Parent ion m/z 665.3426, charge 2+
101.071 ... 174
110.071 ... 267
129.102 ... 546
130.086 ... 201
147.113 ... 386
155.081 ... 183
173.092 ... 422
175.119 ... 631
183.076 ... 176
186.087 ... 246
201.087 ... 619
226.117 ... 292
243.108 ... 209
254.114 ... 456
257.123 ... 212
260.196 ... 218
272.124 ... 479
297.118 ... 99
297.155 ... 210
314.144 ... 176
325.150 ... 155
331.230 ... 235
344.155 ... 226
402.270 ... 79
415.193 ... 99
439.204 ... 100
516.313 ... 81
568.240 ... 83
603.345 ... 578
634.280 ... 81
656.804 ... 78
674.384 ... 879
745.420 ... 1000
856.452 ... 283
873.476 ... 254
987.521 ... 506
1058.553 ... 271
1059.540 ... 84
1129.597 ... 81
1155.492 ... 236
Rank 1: EAAANQAASNAAIK
Chance of being right: 0.99
Modifications: none
Chemical formula: C54H92N18O21
Theoretical neutral mass: 1328.6684 Da
Intensity explained: 80%
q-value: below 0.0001
Protein: PABC domain-containing protein (DPMN_187705, A0A9D4DR43)
Neutral mass: 1328.671 Da
Peak assignments: 147.113 -> y1, 260.196 -> y2, 331.230 -> y3, 402.270 -> y4, 516.313 -> y5, 603.345 -> y6, 674.384 -> y7, 745.420 -> y8, 873.476 -> y9, 987.521 -> y10, 1058.553 -> y11, 1129.597 -> y12, 201.087 -> b2, 272.124 -> b3, 129.102 -> y1-H2O, 130.086 -> y1-NH3, 856.452 -> y9-NH3, 183.076 -> b2-H2O, 254.114 -> b3-H2O, 325.150 -> b4-H2O, 568.240 -> b6-NH3, 173.092 -> a2, 186.087 -> internal AN, 243.108 -> internal NQ, 257.123 -> internal AAN, 314.144 -> internal ANQ, 344.155 -> internal AASN, 101.071 -> immonium Q

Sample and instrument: Taxonomy: Dreissena polymorpha. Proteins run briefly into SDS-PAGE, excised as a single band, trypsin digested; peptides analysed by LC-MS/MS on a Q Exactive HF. Digestion protease: trypsin.